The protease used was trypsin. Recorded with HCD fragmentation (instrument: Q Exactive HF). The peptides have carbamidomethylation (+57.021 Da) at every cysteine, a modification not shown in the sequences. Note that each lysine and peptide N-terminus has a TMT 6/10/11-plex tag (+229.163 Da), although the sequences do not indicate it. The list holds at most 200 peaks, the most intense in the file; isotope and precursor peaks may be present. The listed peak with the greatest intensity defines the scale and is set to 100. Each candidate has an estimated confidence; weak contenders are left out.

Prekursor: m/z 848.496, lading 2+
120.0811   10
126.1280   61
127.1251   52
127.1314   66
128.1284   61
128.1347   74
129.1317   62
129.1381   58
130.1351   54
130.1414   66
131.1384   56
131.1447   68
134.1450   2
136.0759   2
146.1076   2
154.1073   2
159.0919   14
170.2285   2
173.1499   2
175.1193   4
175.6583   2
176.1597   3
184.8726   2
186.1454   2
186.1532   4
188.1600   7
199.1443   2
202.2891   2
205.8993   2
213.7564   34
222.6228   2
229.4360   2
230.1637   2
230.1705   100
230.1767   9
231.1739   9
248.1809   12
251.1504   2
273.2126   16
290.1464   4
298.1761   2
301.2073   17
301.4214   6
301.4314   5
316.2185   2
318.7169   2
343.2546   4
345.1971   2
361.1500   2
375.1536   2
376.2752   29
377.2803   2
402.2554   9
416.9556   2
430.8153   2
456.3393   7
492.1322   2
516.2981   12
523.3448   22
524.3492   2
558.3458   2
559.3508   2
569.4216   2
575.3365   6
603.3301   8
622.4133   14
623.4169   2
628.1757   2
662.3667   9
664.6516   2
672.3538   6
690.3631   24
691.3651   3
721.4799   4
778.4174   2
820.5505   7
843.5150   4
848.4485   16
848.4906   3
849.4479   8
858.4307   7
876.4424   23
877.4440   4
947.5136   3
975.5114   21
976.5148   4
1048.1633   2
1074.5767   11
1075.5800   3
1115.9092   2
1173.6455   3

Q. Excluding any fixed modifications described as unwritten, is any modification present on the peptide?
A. No.

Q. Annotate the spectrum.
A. intact tag (230.1705), reporter (128.1347), reporter (131.1447), reporter (130.1414), reporter (127.1314), reporter (129.1317), reporter (126.1280), reporter (128.1284), reporter (129.1381), reporter (131.1384), reporter (130.1351), reporter (127.1251), y1 (376.2752), b5 (690.3631), b6 (876.4424), y2 (523.3448), b7 (975.5114), b1 (301.2073), a6 (848.4485), a1 (273.2126), y3 (622.4133), imm(W) (159.0919), b3 (516.2981), b8 (1074.5767), imm(F) (120.0811), b2 (402.2554), a5 (662.3667), intact tag M+1 (231.1739), b4 (603.3301), a6 M+1 (849.4479), b6-H2O (858.4307), y5 (820.5505), b5-H2O (672.3538), a4 (575.3365), b7 M+1 (976.5148), y4 (721.4799), b6 M+1 (877.4440), b9 (1173.6455), b8 M+1 (1075.5800), precursor 2+ (848.4906), b5 M+1 (691.3651), a7 (947.5136), y3 M+1 (623.4169), VV internal (199.1443), SSW internal (361.1500), y1 M+1 (377.2803), y2 M+1 (524.3492)

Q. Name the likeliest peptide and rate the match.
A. ATNSSWVVVFK 0.99

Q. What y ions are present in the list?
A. y1, y2, y3, y4 and y5.